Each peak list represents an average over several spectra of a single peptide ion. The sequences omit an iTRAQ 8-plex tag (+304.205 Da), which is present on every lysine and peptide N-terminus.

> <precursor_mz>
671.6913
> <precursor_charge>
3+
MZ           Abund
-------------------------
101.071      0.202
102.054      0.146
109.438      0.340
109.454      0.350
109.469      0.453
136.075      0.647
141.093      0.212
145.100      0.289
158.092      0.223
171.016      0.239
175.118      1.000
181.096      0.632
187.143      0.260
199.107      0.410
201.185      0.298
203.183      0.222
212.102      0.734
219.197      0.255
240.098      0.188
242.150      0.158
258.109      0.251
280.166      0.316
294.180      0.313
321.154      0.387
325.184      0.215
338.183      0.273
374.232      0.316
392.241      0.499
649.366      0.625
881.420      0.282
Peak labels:
| m/z | ion |
|---|---|
| 175.118 | y1 |
| 136.075 | imm. Y |
| 649.366 | y5 |
| 392.241 | b1 |
| 321.154 | y2-NH3 |
| 881.420 | b5 |
| 338.183 | y2 |
| 158.092 | y1-NH3 |
| 325.184 | y5^2 |
| 101.071 | imm. Q |
| 102.054 | imm. E |
ID: SYDPNLIQEPTIYR - high, 90%
Formula: C84[13C]7H141N22[15N]O28; Calculated mass: 2012.0522 Da; Backbone bonds with an ion: 5 of 13; From protein: Cyanate hydratase (CYN, O22683); Residues: 78-91; Protein's organism: Arabidopsis thaliana; Residues the ladder does not order: Y2-N5, L6-E9, P10-I12

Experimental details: Organism of origin: Arabidopsis thaliana. Fragmentation was done with HCD.